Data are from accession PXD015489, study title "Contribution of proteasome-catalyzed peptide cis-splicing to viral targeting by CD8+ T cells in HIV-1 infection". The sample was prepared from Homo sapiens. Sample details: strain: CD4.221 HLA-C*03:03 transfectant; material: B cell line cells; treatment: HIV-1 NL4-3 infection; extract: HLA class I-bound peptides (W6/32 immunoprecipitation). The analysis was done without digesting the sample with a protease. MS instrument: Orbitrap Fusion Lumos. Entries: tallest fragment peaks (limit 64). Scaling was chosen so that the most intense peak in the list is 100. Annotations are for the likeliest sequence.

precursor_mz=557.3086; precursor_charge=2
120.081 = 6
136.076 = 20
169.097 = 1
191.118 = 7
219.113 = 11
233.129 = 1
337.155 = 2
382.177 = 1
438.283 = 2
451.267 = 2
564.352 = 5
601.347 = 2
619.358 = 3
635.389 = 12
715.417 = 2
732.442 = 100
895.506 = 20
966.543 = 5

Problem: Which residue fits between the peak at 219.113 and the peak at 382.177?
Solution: They sit 163.064 apart, and that matches tyrosine (Y) (residue mass 163.063).

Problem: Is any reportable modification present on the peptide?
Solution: None to report.

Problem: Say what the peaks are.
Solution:
ion	m/z
y3+	451.27
y4+	564.35
y5+	635.39
y6+	732.44
y7+	895.51
y8+	966.54
b2+	219.11
b3+	382.18
y6-NH3+	715.42
a2+	191.12
PA internal	169.10
PAIR internal	438.28
PAIRY internal	601.35
F immonium	120.08
Y immonium	136.08

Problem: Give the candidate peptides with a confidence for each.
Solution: FAYPAIRYL
P(correct): 99%
Other contenders: none found

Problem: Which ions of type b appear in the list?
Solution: b2 and b3.

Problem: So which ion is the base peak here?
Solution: The peak at m/z 732.442 belongs to y6+, i.e. the last 6 residues (PAIRYL), charge 1+.

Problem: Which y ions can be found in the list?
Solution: y3, y4, y5, y6, y7 and y8.

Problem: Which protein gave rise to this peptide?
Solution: Small ribosomal subunit protein mS29 (DAP3, P51398), residues 117 to 125.